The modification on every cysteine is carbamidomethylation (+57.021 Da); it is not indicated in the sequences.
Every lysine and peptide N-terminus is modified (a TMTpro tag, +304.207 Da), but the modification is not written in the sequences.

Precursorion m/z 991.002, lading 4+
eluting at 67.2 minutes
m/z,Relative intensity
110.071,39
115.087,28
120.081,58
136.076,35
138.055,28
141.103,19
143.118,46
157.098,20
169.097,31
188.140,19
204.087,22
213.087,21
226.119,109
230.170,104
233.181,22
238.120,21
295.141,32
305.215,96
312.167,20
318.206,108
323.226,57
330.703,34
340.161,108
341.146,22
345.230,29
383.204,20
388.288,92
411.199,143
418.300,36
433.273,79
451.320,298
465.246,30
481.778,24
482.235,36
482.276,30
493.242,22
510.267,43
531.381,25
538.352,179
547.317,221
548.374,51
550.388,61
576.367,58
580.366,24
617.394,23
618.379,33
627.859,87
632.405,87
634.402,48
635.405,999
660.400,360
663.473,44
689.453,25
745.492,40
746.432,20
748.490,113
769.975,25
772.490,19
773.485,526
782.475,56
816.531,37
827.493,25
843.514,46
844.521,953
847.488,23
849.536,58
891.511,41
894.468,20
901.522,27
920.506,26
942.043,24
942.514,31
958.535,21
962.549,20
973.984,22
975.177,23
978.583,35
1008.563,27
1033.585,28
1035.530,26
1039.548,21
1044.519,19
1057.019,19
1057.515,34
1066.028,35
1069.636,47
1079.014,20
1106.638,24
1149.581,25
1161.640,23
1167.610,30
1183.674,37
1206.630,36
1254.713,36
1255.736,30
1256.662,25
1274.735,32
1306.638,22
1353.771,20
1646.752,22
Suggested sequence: QNLLAPQNAVS[Phospho]S[Phospho]EETNDFKQETLPSK [fair, 80%] or QNLLAPQNAVS[Phospho]SEET[Phospho]NDFKQETLPSK [speculative, 10%] or QNLLAPQNAVSS[Phospho]EET[Phospho]NDFKQETLPSK [speculative, 10%]
The doubt is over which residue is modified.
From protein: Osteopontin (SPP1, P10451)
Position in protein: 52-77
Taxon: Homo sapiens
Annotation (first sequence):
635.405: y3
844.521: b5
773.485: b4
660.400: b3
451.320: y1
547.317: b2
538.352: y2
411.199: internal APQN
748.490: y4
226.119: internal PQ
340.161: internal PQN
318.206: y3++
305.215: tag ion
632.405: a3
433.273: b1
849.536: y5
120.081: imm F
1069.636: b7
843.514: y9++
510.267: internal PQNAV
745.492: a4
1183.674: b8
816.531: a5
1254.713: b9
978.583: y6
618.379: y3-NH3
169.097: internal AP
1008.563: y12++
827.493: b5-NH3
769.975: y8++
1106.638: y7
617.394: y3-H2O
1353.771: b10
141.103: internal AP-CO

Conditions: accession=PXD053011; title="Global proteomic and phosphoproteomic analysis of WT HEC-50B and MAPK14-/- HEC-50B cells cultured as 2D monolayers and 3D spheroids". organism=Homo sapiens. Sample conditions: strain: HEC-50B; material: cells; time: 12 days culture; extract: phosphopeptides (Fe-NTA enrichment); mixed conditions: wild type and MAPK14 knockout, 2D monolayer and 3D spheroid; fraction: 1. The peptides come from proteins digested with trypsin. The fragmentation method was HCD, and the measurements were made on Orbitrap Exploris 480.